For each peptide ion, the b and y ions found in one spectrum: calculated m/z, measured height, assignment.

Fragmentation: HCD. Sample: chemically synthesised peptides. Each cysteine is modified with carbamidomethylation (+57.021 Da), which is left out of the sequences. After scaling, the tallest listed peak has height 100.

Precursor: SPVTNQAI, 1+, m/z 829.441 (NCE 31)
132.10 8 y1
185.09 50 b2
284.16 85 b3
331.20 20 y3
385.21 59 b4
445.24 9 y4
499.25 71 b5
546.29 16 y5
627.31 100 b6
698.35 54 b7
742.41 11 y7

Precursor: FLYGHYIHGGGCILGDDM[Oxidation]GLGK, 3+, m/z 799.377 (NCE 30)
147.11 12 y1
204.13 47 y2
261.16 58 b2
317.22 6 y3
374.24 25 y4
516.26 11 b8(2+)
544.77 4 b9(2+)
573.28 6 b10(2+)
601.79 18 b11(2+)
618.30 12 b5
636.30 53 y6
681.81 76 b12(2+)
738.35 27 b13(2+)
751.33 12 y7
751.84 15 y15(2+)
781.37 28 b6
794.89 17 b14(2+)
808.35 100 y8
880.91 10 b16(2+)
894.45 23 b7
921.43 68 y9
938.43 10 b17(2+)
958.44 11 y18(2+)
986.95 22 y19(2+)
1031.51 12 b8
1034.52 15 y10
1068.49 35 y20(2+)
1362.60 5 b12
1365.61 16 y14
1502.67 4 y15

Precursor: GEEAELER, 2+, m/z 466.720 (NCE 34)
175.12 42 y1
187.07 73 b2
304.16 27 y2
316.11 10 b3
417.25 50 y3
546.29 52 y4
617.33 91 y5
746.37 100 y6